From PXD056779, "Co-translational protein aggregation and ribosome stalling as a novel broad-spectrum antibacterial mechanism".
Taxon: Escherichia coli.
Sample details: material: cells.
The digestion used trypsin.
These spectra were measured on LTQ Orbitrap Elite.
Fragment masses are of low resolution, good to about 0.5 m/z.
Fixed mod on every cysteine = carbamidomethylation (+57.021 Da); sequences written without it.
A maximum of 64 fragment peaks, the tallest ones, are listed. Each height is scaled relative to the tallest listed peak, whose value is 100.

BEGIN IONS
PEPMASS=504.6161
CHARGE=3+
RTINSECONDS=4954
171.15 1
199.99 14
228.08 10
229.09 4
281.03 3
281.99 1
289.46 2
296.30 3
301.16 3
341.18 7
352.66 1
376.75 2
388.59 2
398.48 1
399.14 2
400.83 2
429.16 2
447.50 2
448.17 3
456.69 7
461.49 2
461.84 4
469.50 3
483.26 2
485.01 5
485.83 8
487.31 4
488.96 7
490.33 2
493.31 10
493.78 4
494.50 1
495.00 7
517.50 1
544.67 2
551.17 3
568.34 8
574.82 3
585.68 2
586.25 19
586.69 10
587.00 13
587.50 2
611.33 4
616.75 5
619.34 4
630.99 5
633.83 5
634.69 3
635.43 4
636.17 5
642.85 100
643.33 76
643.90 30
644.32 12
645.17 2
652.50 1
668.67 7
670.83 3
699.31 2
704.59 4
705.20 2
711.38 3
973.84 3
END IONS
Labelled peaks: 199.99 (a2 or b4++) | 228.08 (b2) | 341.18 (b3) | 586.25 (y10++) | 642.85 (y11++) | 699.31 (y12++)
Assignment: NILGDVFHREALK, firm
Mods: none
Monoisotopic mass: 1510.8256 Da
Precursor error: +0.6 ppm
Share of listed intensity explained: 32%
Bond coverage: 3 of 12
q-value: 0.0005
Measured neutral mass: 1510.826 Da
Stretches of unproven order: G4-K13